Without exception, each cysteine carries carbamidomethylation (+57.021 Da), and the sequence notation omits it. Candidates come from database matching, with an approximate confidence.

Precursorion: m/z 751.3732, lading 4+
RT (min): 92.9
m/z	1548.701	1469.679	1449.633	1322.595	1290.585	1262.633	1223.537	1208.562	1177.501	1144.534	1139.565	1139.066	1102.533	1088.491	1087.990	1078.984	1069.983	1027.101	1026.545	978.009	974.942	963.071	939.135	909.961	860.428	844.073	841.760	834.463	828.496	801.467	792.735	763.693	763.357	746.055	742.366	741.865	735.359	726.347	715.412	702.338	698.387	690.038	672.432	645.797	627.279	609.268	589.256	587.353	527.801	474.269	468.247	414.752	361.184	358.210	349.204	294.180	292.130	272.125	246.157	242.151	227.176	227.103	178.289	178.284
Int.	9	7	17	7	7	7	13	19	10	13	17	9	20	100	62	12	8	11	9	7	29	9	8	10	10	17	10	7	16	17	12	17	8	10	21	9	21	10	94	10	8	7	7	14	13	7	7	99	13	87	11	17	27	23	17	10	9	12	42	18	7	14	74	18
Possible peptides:
#1 STTW(kyn)FVGADWLAEHIDDPEIQIIDAR [0.40]
#2 something unlisted [0.60]
Fragment assignments:
227.103 → PE internal
227.176 → II internal
242.151 → IQ internal
246.157 → y2+
272.125 → b3-H2O+
292.130 → TW(kyn) internal
294.180 → y5++
349.204 → y6-H2O++
358.210 → y6++
361.184 → y3+
414.752 → y7++
468.247 → PEIQ internal
474.269 → y4+
527.801 → y9++
587.353 → y5+
609.268 → b5-H2O+
627.279 → b5+
698.387 → y6-NH3+
715.412 → y6+
726.347 → b6+
792.735 → y21+++
828.496 → y7+
841.760 → y22+++
974.942 → b17++
1078.984 → b19-H2O++
1087.990 → b19++
1088.491 → b19++ isotope
1139.066 → y20++
1139.565 → y20++ isotope
1144.534 → b20++
1208.562 → b21++

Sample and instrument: Sample from Escherichia coli. The digestion used trypsin. Instrument and fragmentation method: Orbitrap Fusion Lumos, HCD.